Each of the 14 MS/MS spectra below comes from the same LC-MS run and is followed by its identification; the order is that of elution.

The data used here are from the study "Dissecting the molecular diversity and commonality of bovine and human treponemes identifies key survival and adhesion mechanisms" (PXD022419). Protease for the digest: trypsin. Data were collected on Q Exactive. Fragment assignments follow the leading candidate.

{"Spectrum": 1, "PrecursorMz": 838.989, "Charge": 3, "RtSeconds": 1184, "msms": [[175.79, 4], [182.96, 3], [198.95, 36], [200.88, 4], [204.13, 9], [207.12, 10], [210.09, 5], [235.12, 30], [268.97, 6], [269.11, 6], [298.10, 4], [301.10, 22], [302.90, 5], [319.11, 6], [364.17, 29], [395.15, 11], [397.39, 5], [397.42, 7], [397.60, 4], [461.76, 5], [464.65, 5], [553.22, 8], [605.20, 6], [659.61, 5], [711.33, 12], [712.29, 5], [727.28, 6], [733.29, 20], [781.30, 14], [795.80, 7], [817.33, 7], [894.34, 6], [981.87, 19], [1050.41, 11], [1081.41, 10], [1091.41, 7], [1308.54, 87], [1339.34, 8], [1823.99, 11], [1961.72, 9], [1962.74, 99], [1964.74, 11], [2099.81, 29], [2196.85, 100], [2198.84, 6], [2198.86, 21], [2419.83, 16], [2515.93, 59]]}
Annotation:
| m/z | ion |
|---|---|
| 204.13 | y2 |
| 364.17 | y3 |
| 781.30 | y6 |
| 1081.41 | y9 |
| 1308.54 | y11 |
| 712.29 | y12++ |
| 1962.74 | y16 |
| 981.87 | y16++ |
| 2099.81 | y17 |
| 1050.41 | y17++ |
| 2196.85 | y18 |
| 319.11 | b3 |
| 553.22 | b5 |
| 301.10 | b3-H2O |
| 207.12 | int PH-CO |
| 235.12 | int PH |
| 298.10 | int HC[+57.0215] |
| 395.15 | int C[+57.0215]PH |
Leading candidate: GTC[+57.0215]PHC[+57.0215]SYEDARGDQC[+57.0215]EQC[+57.0215]GK
Confidence: very likely, 90%
Other candidates: none close
Elemental formula: C96H147N33O39S4
Backbone bonds with an ion: 9 of 20
Precursor neutral mass: 2513.945 Da

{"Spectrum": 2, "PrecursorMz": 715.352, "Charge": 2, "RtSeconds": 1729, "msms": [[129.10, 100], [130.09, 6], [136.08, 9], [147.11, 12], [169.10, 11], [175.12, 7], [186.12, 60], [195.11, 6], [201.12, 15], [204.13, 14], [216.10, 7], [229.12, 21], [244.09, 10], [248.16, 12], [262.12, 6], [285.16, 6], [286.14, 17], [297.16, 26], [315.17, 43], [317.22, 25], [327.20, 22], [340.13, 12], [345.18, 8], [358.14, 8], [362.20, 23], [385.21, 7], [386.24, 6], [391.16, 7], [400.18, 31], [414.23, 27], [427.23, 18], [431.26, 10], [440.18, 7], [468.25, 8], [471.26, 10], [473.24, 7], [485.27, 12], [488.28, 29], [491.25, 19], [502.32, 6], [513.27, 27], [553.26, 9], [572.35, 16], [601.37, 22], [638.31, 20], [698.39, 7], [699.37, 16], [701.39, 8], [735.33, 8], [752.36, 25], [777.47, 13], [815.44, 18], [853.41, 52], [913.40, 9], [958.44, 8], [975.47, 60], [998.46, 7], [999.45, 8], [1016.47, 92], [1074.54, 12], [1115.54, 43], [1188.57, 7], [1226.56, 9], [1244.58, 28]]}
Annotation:
| m/z | ion |
|---|---|
| 147.11 | y1 |
| 248.16 | y2 |
| 362.20 | y3 |
| 491.25 | y4 |
| 638.31 | y5 |
| 752.36 | y6 |
| 853.41 | y7 |
| 1016.47 | y8 |
| 1115.54 | y9 |
| 1244.58 | y10 |
| 186.12 | b2 |
| 315.17 | b3 |
| 414.23 | b4 |
| 129.10 | y1-H2O |
| 130.09 | y1-NH3 |
| 345.18 | y3-NH3 |
| 473.24 | y4-H2O |
| 735.33 | y6-NH3 |
| 998.46 | y8-H2O |
| 999.45 | y8-NH3 |
| 169.10 | b2-NH3 |
| 297.16 | b3-H2O |
| 386.24 | a4 |
| 201.12 | int EV-CO |
| 216.10 | int TN |
| 229.12 | int EV |
| 244.09 | int EN |
| 262.12 | int NF |
| 391.16 | int NFE |
| 136.08 | imm. Y |
Leading candidate: GKEVYTNFENTK
Confidence: near certain, 99%
Other candidates: none close
Elemental formula: C63H96N16O22
Backbone bonds with an ion: 10 of 11
Precursor neutral mass: 1428.689 Da

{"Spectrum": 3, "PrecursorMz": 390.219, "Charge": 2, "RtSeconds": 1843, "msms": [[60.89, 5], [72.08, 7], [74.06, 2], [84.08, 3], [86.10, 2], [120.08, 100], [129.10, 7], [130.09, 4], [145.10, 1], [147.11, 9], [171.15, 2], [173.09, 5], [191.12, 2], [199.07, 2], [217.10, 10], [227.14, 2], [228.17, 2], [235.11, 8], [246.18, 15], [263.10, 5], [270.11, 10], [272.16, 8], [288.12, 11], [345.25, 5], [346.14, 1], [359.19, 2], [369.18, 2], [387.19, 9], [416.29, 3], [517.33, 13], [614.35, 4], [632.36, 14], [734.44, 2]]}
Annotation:
| m/z | ion |
|---|---|
| 147.11 | y1 |
| 246.18 | y2 |
| 345.25 | y3 |
| 416.29 | y4 |
| 517.33 | y5 |
| 632.36 | y6 |
| 263.10 | b2 |
| 129.10 | y1-H2O |
| 130.09 | y1-NH3 |
| 228.17 | y2-H2O |
| 614.35 | y6-H2O |
| 346.14 | b3-H2O |
| 235.11 | a2 |
| 145.10 | int TA-CO |
| 173.09 | int TA |
| 270.11 | int DTA-H2O |
| 272.16 | int TAV |
| 288.12 | int DTA |
| 387.19 | int DTAV |
| 72.08 | imm. V |
| 74.06 | imm. T |
| 84.08 | imm. K-NH3 |
| 120.08 | imm. F |
Leading candidate: FDTAVVK
Confidence: near certain, 99%
Other candidates: none close
Elemental formula: C36H58N8O11
Backbone bonds with an ion: 6 of 6
Precursor neutral mass: 778.423 Da

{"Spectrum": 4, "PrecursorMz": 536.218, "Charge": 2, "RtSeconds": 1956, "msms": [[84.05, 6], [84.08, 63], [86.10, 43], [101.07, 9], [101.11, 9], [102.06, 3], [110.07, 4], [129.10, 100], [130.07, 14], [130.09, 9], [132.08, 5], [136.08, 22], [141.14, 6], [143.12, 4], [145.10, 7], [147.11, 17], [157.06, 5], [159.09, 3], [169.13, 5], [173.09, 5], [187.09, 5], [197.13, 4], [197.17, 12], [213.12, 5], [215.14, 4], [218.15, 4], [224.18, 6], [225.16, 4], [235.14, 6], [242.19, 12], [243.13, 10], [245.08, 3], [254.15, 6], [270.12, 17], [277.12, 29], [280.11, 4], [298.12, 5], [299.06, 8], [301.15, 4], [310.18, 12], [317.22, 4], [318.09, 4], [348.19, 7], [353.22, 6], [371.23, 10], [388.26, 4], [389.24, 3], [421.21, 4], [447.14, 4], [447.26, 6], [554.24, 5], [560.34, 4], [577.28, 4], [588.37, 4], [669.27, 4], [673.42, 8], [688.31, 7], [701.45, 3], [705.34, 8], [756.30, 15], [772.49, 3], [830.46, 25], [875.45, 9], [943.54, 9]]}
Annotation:
| m/z | ion |
|---|---|
| 147.11 | y1 |
| 310.18 | y2 |
| 554.24 | y4 |
| 669.27 | y5 |
| 756.30 | y6 |
| 129.10 | y1-H2O |
| 130.09 | y1-NH3 |
| 421.21 | y3-H2O |
| 298.12 | b2-H2O |
| 102.06 | a1 |
| 84.05 | imm. E-H2O |
| 84.08 | imm. K-NH3 |
| 101.11 | imm. K |
| 136.08 | imm. Y |
| 159.09 | imm. W |
Leading candidate: EWSDDEYK
Confidence: near certain, 99%
Other candidates: none close
Elemental formula: C47H62N10O19
Backbone bonds with an ion: 5 of 7
Precursor neutral mass: 1070.421 Da
Likely interfering peptide: TAQVIIVSNK, 2+, precursor 536.82. Ions: b2 173.09, b3 301.15, y3 348.19, y4 447.26, y5 560.34, y6 673.42, y7 772.49

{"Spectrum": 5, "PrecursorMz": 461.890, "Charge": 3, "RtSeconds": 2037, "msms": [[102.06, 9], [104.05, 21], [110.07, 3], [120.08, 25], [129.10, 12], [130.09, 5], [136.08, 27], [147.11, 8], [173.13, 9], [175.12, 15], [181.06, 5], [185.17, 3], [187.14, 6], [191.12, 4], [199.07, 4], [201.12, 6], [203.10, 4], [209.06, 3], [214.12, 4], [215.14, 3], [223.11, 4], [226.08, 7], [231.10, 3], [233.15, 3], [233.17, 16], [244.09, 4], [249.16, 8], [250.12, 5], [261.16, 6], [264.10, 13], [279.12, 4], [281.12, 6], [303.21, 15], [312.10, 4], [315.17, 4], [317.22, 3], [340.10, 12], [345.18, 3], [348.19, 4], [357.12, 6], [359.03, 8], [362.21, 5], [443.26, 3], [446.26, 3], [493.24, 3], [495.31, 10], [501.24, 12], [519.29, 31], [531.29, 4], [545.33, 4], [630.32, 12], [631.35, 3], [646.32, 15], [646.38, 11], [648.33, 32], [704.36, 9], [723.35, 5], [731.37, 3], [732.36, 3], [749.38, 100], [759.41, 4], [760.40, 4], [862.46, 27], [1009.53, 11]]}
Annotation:
| m/z | ion |
|---|---|
| 175.12 | y1 |
| 303.21 | y2 |
| 519.29 | y4 |
| 648.33 | y5 |
| 749.38 | y6 |
| 862.46 | y7 |
| 1009.53 | y8 |
| 244.09 | b2 |
| 630.32 | y5-H2O |
| 731.37 | y6-H2O |
| 732.36 | y6-NH3 |
| 226.08 | b2-H2O |
| 357.12 | b3-H2O |
| 102.06 | a1 |
| 187.14 | int IT-CO |
| 203.10 | int TE-CO |
| 215.14 | int IT |
| 231.10 | int TE |
| 233.17 | int FI-CO |
| 261.16 | int FI |
| 279.12 | int MF |
| 345.18 | int SEK |
| 362.21 | int FIT |
| 104.05 | imm. M |
| 120.08 | imm. F |
Leading candidate: ENMFITESEKR
Confidence: near certain, 99%
Other candidates: none close
Elemental formula: C58H94N16O21S
Backbone bonds with an ion: 8 of 10
Precursor neutral mass: 1382.648 Da

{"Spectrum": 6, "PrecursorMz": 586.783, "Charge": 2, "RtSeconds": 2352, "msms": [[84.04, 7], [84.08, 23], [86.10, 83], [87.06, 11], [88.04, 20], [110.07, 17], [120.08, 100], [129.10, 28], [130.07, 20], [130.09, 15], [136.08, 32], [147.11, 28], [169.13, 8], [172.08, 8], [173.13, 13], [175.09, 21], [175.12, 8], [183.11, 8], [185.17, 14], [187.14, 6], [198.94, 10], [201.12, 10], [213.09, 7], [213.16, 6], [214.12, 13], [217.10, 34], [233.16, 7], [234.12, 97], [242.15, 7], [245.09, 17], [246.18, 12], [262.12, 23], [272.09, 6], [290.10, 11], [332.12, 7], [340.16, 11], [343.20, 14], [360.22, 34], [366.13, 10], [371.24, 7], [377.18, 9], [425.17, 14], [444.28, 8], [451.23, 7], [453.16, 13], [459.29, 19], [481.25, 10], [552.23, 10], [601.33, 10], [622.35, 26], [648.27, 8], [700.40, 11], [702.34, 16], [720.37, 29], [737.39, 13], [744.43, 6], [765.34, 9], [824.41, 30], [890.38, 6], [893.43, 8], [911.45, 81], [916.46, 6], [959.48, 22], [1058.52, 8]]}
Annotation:
| m/z | ion |
|---|---|
| 147.11 | y1 |
| 246.18 | y2 |
| 360.22 | y3 |
| 459.29 | y4 |
| 622.35 | y5 |
| 737.39 | y6 |
| 824.41 | y7 |
| 911.45 | y8 |
| 1058.52 | y9 |
| 262.12 | b2 |
| 129.10 | y1-H2O |
| 130.09 | y1-NH3 |
| 343.20 | y3-NH3 |
| 893.43 | y8-H2O |
| 245.09 | b2-NH3 |
| 332.12 | b3-NH3 |
| 87.06 | a1 |
| 234.12 | a2 |
| 214.12 | int VN |
| 272.09 | int SSD-H2O |
| 290.10 | int SSD |
| 366.13 | int SDY |
| 377.18 | int YVN |
| 453.16 | int SSDY |
| 84.08 | imm. K-NH3 |
| 88.04 | imm. D |
| 120.08 | imm. F |
| 136.08 | imm. Y |
Leading candidate: NFSSDYVNVK
Confidence: near certain, 99%
Other candidates: none close
Elemental formula: C52H77N13O18
Backbone bonds with an ion: 9 of 9
Precursor neutral mass: 1171.551 Da

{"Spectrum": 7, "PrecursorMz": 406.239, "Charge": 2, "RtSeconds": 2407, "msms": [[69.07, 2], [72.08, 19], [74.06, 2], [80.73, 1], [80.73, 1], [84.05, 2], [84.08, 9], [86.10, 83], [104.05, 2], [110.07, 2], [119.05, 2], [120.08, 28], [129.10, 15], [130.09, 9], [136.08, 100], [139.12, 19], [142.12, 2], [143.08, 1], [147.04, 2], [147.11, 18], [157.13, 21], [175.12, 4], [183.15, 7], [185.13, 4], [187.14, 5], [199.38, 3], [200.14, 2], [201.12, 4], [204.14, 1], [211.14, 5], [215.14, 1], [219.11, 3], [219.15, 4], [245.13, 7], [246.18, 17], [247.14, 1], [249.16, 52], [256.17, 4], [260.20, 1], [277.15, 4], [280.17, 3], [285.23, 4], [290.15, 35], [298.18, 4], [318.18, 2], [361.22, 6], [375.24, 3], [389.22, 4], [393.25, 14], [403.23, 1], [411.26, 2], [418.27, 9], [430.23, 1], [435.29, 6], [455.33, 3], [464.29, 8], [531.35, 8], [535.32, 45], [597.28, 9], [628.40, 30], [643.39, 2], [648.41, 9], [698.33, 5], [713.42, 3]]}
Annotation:
| m/z | ion |
|---|---|
| 147.11 | y1 |
| 246.18 | y2 |
| 393.25 | y3 |
| 464.29 | y4 |
| 535.32 | y5 |
| 648.41 | y6 |
| 277.15 | b2 |
| 129.10 | y1-H2O |
| 130.09 | y1-NH3 |
| 375.24 | y3-H2O |
| 249.16 | a2 |
| 143.08 | int AA |
| 157.13 | int IA-CO |
| 185.13 | int IA |
| 219.11 | int AF |
| 219.15 | int FV-CO |
| 247.14 | int FV |
| 256.17 | int IAA |
| 290.15 | int AAF |
| 318.18 | int AFV |
| 389.22 | int AAFV |
| 403.23 | int IAAF |
| 72.08 | imm. V |
| 84.08 | imm. K-NH3 |
| 86.10 | imm. L/I |
| 120.08 | imm. F |
| 136.08 | imm. Y |
Leading candidate: YIAAFVK
Confidence: near certain, 99%
Other candidates: none close
Elemental formula: C41H62N8O9
Backbone bonds with an ion: 6 of 6
Precursor neutral mass: 810.463 Da

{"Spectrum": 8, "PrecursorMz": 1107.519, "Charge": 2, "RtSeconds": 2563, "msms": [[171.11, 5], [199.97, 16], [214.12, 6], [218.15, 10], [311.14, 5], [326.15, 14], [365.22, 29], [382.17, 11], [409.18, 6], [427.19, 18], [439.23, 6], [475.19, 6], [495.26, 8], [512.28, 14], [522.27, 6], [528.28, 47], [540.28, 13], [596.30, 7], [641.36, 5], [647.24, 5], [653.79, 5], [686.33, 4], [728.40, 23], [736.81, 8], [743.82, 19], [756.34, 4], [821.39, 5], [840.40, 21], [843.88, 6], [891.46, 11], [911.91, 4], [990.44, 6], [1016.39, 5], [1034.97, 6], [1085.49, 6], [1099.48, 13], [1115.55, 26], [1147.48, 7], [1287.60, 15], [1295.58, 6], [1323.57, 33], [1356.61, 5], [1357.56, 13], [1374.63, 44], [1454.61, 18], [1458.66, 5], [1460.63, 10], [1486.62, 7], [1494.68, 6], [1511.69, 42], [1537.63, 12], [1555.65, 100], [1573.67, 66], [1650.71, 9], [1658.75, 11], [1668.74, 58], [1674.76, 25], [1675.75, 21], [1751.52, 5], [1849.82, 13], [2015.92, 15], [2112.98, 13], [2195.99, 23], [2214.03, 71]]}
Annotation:
| m/z | ion |
|---|---|
| 218.15 | y2 |
| 365.22 | y3 |
| 528.28 | y4 |
| 641.36 | y5 |
| 728.40 | y6 |
| 891.46 | y7 |
| 1115.55 | y9 |
| 1287.60 | y11 |
| 1374.63 | y12 |
| 1511.69 | y13 |
| 756.34 | y13++ |
| 1674.76 | y14 |
| 2015.92 | y18 |
| 2112.98 | y19 |
| 427.19 | b5 |
| 540.28 | b6 |
| 840.40 | b8 |
| 1099.48 | b11 |
| 1323.57 | b13 |
| 1486.62 | b14 |
| 743.82 | b14++ |
| 1573.67 | b15 |
| 843.88 | b16++ |
| 1849.82 | b17 |
| 1356.61 | y12-H2O |
| 1494.68 | y13-NH3 |
| 409.18 | b5-H2O |
| 522.27 | b6-H2O |
| 1555.65 | b15-H2O |
| 1668.74 | b16-H2O |
| 990.44 | b18-NH3++ |
| 171.11 | a2 |
| 512.28 | a6 |
| 1295.58 | a13 |
| 2214.03 | parent |
| 311.14 | int YF |
| 326.15 | int PGGN |
| 382.17 | int YFA |
| 439.23 | int PGGNI |
| 475.19 | int SHYS |
| 495.26 | int IYFA |
Leading candidate: TPGGNIYHSGDSHYSIYFAK
Confidence: near certain, 99%
Other candidates: none close
Elemental formula: C101H140N26O31
Backbone bonds with an ion: 14 of 19
Precursor neutral mass: 2213.023 Da

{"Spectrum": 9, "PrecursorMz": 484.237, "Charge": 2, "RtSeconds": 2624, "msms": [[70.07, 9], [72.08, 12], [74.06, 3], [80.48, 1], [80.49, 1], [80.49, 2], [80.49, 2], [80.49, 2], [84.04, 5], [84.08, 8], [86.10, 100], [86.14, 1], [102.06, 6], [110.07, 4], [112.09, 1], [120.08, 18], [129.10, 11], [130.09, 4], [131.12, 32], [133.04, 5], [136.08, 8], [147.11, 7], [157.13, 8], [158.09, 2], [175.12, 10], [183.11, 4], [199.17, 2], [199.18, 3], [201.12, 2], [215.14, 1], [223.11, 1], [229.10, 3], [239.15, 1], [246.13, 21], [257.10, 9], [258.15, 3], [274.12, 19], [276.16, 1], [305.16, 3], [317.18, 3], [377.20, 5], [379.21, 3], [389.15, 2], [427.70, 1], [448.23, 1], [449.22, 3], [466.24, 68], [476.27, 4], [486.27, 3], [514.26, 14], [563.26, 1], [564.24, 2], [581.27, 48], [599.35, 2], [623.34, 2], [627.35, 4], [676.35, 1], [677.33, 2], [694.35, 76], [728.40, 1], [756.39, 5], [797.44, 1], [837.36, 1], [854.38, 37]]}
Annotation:
| m/z | ion |
|---|---|
| 175.12 | y1 |
| 379.21 | y3 |
| 466.24 | y4 |
| 581.27 | y5 |
| 694.35 | y6 |
| 854.38 | y7 |
| 427.70 | y7++ |
| 274.12 | b2 |
| 158.09 | y1-NH3 |
| 305.16 | y2-NH3 |
| 448.23 | y4-H2O |
| 449.22 | y4-NH3 |
| 563.26 | y5-H2O |
| 564.24 | y5-NH3 |
| 676.35 | y6-H2O |
| 677.33 | y6-NH3 |
| 837.36 | y7-NH3 |
| 246.13 | a2 |
| 389.15 | int C[+57.0215]LD |
| 86.10 | imm. L/I |
| 112.09 | imm. R-NH3 |
| 120.08 | imm. F |
| 133.04 | imm. C(cam) |
Leading candidate: LC[+57.0215]LDSGFR
Confidence: near certain, 99%
Other candidates: none close
Elemental formula: C41H66N12O13S
Backbone bonds with an ion: 6 of 7
Precursor neutral mass: 966.459 Da
Likely interfering peptide: VREELEAFVTEK, 3+, precursor 483.92. Ions: y1 147.11, y2 276.16, y3 377.20, y4 476.27, b4 514.26, y5 623.34, b5 627.35, b6 756.39

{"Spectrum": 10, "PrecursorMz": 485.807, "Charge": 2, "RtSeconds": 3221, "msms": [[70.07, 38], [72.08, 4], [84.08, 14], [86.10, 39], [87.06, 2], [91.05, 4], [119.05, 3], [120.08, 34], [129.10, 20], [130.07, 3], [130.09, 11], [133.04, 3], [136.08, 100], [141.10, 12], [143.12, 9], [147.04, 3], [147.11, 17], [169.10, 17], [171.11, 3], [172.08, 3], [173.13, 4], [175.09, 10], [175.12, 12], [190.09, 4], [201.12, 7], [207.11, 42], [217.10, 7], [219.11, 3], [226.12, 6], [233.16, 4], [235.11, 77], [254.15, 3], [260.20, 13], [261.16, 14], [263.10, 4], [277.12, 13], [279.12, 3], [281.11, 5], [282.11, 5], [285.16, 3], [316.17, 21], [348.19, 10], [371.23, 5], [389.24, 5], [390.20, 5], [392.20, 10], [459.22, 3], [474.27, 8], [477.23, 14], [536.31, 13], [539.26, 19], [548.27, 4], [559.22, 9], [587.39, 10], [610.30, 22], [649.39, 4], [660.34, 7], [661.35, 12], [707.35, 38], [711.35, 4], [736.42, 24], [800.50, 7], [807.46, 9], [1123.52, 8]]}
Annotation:
| m/z | ion |
|---|---|
| 175.12 | y1 |
| 587.39 | y5 |
| 800.50 | y7 |
| 171.11 | b2 |
| 285.16 | b3 |
| 143.12 | a2 |
| 72.08 | imm. V |
| 86.10 | imm. L/I |
| 87.06 | imm. N |
Leading candidate: GINVSLVLR
Confidence: very likely, 90%
Other candidates: none close
Elemental formula: C43H79N13O12
Backbone bonds with an ion: 4 of 8
Precursor neutral mass: 969.599 Da
Likely interfering peptide: YASLFEIK, 2+, precursor 485.77. Ions: y1 147.11, b2 235.11, y2 260.20, y3 389.24, y4 536.31, y5 649.39, y6 736.42, y7 807.46

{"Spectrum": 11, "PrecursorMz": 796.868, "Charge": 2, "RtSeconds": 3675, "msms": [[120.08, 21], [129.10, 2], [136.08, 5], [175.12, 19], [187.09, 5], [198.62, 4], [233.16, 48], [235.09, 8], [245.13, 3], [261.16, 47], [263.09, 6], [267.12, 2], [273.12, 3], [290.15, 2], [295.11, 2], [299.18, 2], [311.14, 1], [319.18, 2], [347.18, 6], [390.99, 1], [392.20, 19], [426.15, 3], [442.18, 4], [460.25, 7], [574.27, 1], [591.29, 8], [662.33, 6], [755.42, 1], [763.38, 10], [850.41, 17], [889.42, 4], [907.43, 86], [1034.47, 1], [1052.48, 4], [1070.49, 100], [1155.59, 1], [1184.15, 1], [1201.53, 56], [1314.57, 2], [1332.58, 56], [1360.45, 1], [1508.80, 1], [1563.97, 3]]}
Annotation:
| m/z | ion |
|---|---|
| 175.12 | y1 |
| 290.15 | y2 |
| 460.25 | y4 |
| 591.29 | y5 |
| 662.33 | y6 |
| 763.38 | y7 |
| 850.41 | y8 |
| 907.43 | y9 |
| 1070.49 | y10 |
| 1201.53 | y11 |
| 1332.58 | y12 |
| 261.16 | b2 |
| 392.20 | b3 |
| 273.12 | y2-NH3 |
| 574.27 | y5-NH3 |
| 889.42 | y9-H2O |
| 1052.48 | y10-H2O |
| 1314.57 | y12-H2O |
| 233.16 | a2 |
| 235.09 | int MM-CO |
| 245.13 | int IM |
| 263.09 | int MM |
| 267.12 | int MY-CO |
| 295.11 | int MY |
| 426.15 | int MMY |
| 120.08 | imm. F |
| 136.08 | imm. Y |
Leading candidate: FIMMYGSTAMGIDR
Confidence: near certain, 99%
Other candidates: none close
Elemental formula: C69H109N17O20S3
Backbone bonds with an ion: 11 of 13
Precursor neutral mass: 1591.721 Da

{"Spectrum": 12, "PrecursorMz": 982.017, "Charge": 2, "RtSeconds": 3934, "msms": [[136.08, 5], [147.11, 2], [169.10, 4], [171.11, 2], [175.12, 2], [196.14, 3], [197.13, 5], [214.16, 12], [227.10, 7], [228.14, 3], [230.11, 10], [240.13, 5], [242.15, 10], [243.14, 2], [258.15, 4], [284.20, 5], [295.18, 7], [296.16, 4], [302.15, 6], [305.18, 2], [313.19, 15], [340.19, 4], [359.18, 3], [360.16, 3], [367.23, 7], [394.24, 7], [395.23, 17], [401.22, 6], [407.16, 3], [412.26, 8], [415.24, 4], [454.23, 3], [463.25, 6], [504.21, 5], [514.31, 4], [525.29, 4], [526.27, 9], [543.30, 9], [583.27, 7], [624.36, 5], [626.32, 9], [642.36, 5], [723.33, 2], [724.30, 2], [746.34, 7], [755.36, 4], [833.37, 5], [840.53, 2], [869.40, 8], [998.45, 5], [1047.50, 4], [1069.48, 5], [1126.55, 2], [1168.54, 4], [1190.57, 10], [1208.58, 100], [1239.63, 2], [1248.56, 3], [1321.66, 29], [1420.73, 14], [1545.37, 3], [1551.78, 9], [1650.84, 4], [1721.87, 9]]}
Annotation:
| m/z | ion |
|---|---|
| 147.11 | y1 |
| 305.18 | y3 |
| 463.25 | y5 |
| 626.32 | y6 |
| 755.36 | y7 |
| 869.40 | y8 |
| 1208.58 | y11 |
| 1321.66 | y12 |
| 1420.73 | y13 |
| 1551.78 | y14 |
| 1650.84 | y15 |
| 1721.87 | y16 |
| 242.15 | b2 |
| 313.19 | b3 |
| 412.26 | b4 |
| 543.30 | b5 |
| 642.36 | b6 |
| 1190.57 | y11-H2O |
| 295.18 | b3-H2O |
| 296.16 | b3-NH3 |
| 394.24 | b4-H2O |
| 395.23 | b4-NH3 |
| 525.29 | b5-H2O |
| 526.27 | b5-NH3 |
| 624.36 | b6-H2O |
| 214.16 | a2 |
| 171.11 | int AV |
| 227.10 | int PE |
| 228.14 | int IN |
| 230.11 | int ATG |
| 243.14 | int EI |
| 284.20 | int IAV |
| 302.15 | int AVM |
| 340.19 | int IPE |
| 401.22 | int AVMV |
| 407.16 | int NEY |
| 415.24 | int IAVM |
| 454.23 | int PEIN |
| 583.27 | int PEINE |
| 746.34 | int PEINEY |
| 136.08 | imm. Y |
Leading candidate: QIAVMVIPEINEYSATGK
Confidence: near certain, 99%
Other candidates: none close
Elemental formula: C87H143N21O28S
Backbone bonds with an ion: 12 of 17
Precursor neutral mass: 1962.019 Da

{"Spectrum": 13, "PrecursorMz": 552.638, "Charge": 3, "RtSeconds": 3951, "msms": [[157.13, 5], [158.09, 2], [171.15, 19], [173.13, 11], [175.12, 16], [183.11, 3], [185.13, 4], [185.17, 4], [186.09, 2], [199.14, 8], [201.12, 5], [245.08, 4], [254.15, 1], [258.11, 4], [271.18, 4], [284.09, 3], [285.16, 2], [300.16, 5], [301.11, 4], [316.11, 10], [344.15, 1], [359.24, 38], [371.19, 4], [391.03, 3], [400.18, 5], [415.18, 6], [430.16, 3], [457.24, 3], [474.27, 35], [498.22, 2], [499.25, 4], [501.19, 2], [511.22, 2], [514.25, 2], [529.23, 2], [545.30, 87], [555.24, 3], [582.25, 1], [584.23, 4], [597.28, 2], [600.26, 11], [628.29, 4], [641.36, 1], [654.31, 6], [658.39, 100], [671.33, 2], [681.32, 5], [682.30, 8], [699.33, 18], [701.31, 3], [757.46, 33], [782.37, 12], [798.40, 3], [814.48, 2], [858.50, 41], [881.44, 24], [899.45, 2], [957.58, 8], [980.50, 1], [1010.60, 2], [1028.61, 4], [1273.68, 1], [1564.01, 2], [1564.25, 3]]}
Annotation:
| m/z | ion |
|---|---|
| 175.12 | y1 |
| 359.24 | y3 |
| 474.27 | y4 |
| 545.30 | y5 |
| 658.39 | y6 |
| 757.46 | y7 |
| 858.50 | y8 |
| 957.58 | y9 |
| 1028.61 | y10 |
| 199.14 | b2 |
| 499.25 | b5 |
| 628.29 | b6 |
| 699.33 | b7 |
| 798.40 | b8 |
| 899.45 | b9 |
| 158.09 | y1-NH3 |
| 271.18 | y2-NH3 |
| 457.24 | y4-NH3 |
| 641.36 | y6-NH3 |
| 1010.60 | y10-H2O |
| 681.32 | b7-H2O |
| 881.44 | b9-H2O |
| 980.50 | b10-H2O |
| 171.15 | a2 |
| 671.33 | a7 |
| 157.13 | int IA-CO |
| 173.13 | int VT-CO |
| 183.11 | int VT-H2O |
| 185.13 | int IA |
| 186.09 | int GQ |
| 201.12 | int VT |
| 245.08 | int DE |
| 258.11 | int ADA |
| 285.16 | int VGQ |
| 300.16 | int EAV |
| 301.11 | int GQD |
| 316.11 | int DEA |
| 371.19 | int IADA |
| 400.18 | int VGQD |
| 415.18 | int DEAV |
| 430.16 | int GQDE |
Leading candidate: VVGQDEAVTVIADAIR
Confidence: near certain, 99%
Other candidates: none close
Elemental formula: C71H122N20O25
Backbone bonds with an ion: 11 of 15
Precursor neutral mass: 1654.892 Da

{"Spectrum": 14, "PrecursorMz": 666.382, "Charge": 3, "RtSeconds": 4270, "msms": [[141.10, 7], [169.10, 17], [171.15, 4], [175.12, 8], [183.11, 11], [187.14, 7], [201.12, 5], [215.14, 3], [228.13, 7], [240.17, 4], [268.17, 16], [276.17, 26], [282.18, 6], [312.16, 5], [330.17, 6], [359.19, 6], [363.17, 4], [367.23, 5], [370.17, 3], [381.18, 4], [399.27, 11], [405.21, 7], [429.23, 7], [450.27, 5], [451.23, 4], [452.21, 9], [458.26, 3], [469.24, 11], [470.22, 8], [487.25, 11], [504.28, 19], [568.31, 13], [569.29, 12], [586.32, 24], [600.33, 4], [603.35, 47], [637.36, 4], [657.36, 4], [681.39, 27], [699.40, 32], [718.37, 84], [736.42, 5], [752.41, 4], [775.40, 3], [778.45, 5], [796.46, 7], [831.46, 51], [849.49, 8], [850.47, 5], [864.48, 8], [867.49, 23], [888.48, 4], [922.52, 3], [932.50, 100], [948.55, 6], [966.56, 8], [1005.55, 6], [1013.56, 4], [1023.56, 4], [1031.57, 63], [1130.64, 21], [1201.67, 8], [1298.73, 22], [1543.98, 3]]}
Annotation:
| m/z | ion |
|---|---|
| 175.12 | y1 |
| 276.17 | y2 |
| 405.21 | y3 |
| 504.28 | y4 |
| 603.35 | y5 |
| 718.37 | y6 |
| 831.46 | y7 |
| 932.50 | y8 |
| 1031.57 | y9 |
| 1130.64 | y10 |
| 1201.67 | y11 |
| 1298.73 | y12 |
| 228.13 | b2 |
| 487.25 | b5 |
| 586.32 | b6 |
| 699.40 | b7 |
| 796.46 | b8 |
| 867.49 | b9 |
| 966.56 | b10 |
| 1013.56 | y9-H2O |
| 312.16 | b3-NH3 |
| 469.24 | b5-H2O |
| 470.22 | b5-NH3 |
| 568.31 | b6-H2O |
| 569.29 | b6-NH3 |
| 681.39 | b7-H2O |
| 778.45 | b8-H2O |
| 849.49 | b9-H2O |
| 850.47 | b9-NH3 |
| 948.55 | b10-H2O |
| 141.10 | int PA-CO |
| 169.10 | int PA |
| 183.11 | int VT-H2O |
| 187.14 | int TL-CO |
| 201.12 | int VT |
| 215.14 | int TL |
| 268.17 | int PAV |
| 282.18 | int LPA |
| 330.17 | int TLD |
| 359.19 | int VTSA |
| 367.23 | int PAVV |
| 429.23 | int VTLD |
Leading candidate: QVTSAVLPAVVTLDVVETR
Confidence: near certain, 99%
Other candidates: none close
Elemental formula: C88H153N23O29
Backbone bonds with an ion: 15 of 18
Precursor neutral mass: 1996.124 Da
Likely interfering peptide: FTVHPGILGTLQVFEITK, 3+, precursor 667.38. Ions: y5 637.36, y6 736.42, b7 752.41, y7 864.48, b9 922.52, b10 1023.56